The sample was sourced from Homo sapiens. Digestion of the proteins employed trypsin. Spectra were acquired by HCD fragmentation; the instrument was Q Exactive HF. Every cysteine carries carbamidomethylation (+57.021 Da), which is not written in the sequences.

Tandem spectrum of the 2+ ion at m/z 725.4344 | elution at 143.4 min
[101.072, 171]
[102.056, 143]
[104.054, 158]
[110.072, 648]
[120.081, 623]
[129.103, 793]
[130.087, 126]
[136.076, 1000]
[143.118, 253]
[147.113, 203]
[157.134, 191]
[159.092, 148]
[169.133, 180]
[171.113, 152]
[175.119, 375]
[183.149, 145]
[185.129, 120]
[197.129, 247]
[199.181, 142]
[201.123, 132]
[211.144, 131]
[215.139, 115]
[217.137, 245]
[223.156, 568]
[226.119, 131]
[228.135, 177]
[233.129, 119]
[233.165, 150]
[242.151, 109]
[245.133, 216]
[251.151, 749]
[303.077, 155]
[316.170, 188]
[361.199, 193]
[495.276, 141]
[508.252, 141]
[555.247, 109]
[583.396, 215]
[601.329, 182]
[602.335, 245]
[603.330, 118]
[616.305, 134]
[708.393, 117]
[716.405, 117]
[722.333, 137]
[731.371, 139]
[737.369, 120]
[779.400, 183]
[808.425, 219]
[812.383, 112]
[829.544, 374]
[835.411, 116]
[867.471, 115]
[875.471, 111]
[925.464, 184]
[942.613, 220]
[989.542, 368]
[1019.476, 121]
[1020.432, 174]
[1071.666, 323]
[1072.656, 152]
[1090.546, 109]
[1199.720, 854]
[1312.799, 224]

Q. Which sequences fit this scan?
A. HLQEIFVPLVVR, probability 0.99

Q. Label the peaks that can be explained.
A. 101.072 Q immonium; 102.056 E immonium; 110.072 H immonium; 120.081 F immonium; 175.119 y1; 223.156 a2; 251.151 b2; 361.199 b3-H2O; 508.252 b4; 583.396 y5; 603.330 b5-H2O; 829.544 y7; 867.471 b7; 942.613 y8; 1071.666 y9; 1199.720 y10; 1312.799 y11

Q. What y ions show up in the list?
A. y1, y5, y7, y8, y9, y10 and y11.

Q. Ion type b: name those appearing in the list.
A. b2, b4 and b7.

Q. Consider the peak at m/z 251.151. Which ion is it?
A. The ion at m/z 251.151 is b2, corresponding to the first 2 residues (HL), charge 1+.